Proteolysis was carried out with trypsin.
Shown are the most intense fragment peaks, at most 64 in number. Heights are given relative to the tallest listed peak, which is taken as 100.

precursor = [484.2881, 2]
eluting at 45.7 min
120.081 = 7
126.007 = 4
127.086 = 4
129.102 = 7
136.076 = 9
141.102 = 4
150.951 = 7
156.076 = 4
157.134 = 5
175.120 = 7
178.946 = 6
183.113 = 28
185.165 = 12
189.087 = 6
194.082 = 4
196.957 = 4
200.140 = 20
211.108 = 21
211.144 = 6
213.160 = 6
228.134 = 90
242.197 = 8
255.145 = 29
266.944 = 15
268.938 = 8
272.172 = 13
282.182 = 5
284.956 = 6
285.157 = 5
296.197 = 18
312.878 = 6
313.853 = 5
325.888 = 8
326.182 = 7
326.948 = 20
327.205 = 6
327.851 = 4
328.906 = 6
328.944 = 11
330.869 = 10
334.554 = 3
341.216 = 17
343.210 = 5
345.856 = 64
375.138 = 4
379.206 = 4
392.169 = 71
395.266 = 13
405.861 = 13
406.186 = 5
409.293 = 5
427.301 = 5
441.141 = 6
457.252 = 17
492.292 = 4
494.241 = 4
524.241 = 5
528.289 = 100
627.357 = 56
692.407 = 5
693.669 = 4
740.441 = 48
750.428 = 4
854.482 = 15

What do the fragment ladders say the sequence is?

A precursor at m/z 484.2881 with charge 2+ means a neutral mass of 966.562 Da.

y ladder, read from the C-terminal end, beginning with water plus a proton (19.018):
y1 175.120: +156.102 = R
y2 272.172: +97.052 = P
y3 343.210: +71.038 = A
y4 457.252: +114.042 = N
y5 528.289: +71.037 = A
y6 627.357: +99.068 = V
y7 740.441: +113.084 = L/I
y8 854.482: +114.041 = N
Step from the final y ion to the whole peptide (MH+): 113.09 = L/I

b series read N-terminus first; origin at a proton (1.007):
b2 228.134: +227.127 = a gap consistent with A + R, or L/I + N, or Q + V
b3 341.216: +113.082 = L/I

Peptide matched to the spectrum: LNLVANAPR, computed mass 966.561 Da. The steps do not tell L from I, so the letters chosen there are not shown by the ladders.

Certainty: 99%
Ions assigned: 175.120 -> y1, 272.172 -> y2, 343.210 -> y3, 457.252 -> y4, 528.289 -> y5, 627.357 -> y6, 740.441 -> y7, 854.482 -> y8, 228.134 -> b2, 341.216 -> b3, 255.145 -> y2-NH3, 326.182 -> y3-NH3, 211.108 -> b2-NH3, 200.140 -> a2, 185.165 -> internal-LV-CO, 213.160 -> internal-LV, 285.157 -> internal-VAN, 327.205 -> internal-NLV